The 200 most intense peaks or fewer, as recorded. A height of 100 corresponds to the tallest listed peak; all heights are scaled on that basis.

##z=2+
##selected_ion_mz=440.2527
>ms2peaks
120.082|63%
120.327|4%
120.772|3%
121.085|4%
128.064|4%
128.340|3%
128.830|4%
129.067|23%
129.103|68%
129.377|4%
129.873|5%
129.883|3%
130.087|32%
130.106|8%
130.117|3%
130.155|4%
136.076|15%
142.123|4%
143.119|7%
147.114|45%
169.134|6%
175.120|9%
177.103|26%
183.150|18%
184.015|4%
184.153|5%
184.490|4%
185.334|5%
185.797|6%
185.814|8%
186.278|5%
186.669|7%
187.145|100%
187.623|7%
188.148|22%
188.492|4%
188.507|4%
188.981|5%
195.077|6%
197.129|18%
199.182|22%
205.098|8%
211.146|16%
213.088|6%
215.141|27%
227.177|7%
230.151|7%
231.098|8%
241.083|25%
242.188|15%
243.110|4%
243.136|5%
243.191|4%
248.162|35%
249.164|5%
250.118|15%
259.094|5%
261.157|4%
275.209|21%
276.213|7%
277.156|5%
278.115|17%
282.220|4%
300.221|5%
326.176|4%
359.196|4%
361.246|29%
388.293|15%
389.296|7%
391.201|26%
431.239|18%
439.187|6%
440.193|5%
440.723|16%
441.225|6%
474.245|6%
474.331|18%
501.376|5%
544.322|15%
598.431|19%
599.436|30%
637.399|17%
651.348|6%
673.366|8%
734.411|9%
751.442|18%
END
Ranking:
1. GANYLITK, probability 99%
Mods: none; Formula: C40H66N10O12; Share of listed intensity explained: 31%; Backbone bonds with an ion: 6 of 7; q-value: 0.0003; Measured neutral mass: 878.491 Da; Stretches of unproven order: G1-A2
Peak assignments: 147.11 [y1] | 248.16 [y2] | 361.25 [y3] | 474.33 [y4] | 637.40 [y5] | 751.44 [y6] | 129.07 [b2] | 243.11 [b3] | 129.10 [y1-H2O] | 130.09 [y1-NH3] | 230.15 [y2-H2O] | 734.41 [y6-NH3] | 391.20 [internal NYL] | 136.08 [Imm-Y] | 249.16 [y2 isotope]

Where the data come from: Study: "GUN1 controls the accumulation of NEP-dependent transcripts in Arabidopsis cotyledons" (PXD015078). The sample under study is from Arabidopsis thaliana. Enzyme: trypsin. The experiment used Q Exactive as its mass spectrometer.